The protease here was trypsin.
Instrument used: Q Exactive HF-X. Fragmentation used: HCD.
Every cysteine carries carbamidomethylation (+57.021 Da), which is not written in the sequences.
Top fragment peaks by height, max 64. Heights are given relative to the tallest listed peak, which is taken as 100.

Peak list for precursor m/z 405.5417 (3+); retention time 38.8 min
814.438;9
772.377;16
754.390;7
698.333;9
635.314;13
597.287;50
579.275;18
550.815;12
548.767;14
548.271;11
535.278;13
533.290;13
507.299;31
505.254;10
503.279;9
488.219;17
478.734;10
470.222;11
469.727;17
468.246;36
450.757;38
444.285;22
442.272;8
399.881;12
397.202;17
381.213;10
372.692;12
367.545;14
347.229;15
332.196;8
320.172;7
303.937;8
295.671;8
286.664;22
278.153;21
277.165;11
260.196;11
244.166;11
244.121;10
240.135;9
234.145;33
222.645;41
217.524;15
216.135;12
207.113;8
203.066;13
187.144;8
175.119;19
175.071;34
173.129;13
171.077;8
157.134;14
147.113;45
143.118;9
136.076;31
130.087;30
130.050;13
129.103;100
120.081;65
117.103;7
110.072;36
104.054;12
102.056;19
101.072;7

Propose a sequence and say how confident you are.
- QKM(ox)TLESFSK 99%

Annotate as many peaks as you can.
147.113 (y1), 234.145 (y2), 381.213 (y3), 468.246 (y4), 597.287 (y5), 129.103 (y1-18), 130.087 (y1-17), 216.135 (y2-18), 579.275 (y5-18), 240.135 (b2-17), 488.219 (b4-17), 244.121 (b4-18^2+), 101.072 (a1), 102.056 (immonium E), 104.054 (immonium M), 120.081 (immonium F)
Probable second peptide in the scan: DSIYRHPSLK [z=3] - 203.066 (b2), 260.196 (y2), 347.229 (y3), 444.285 (y4), 635.314 (b5), 772.377 (b6)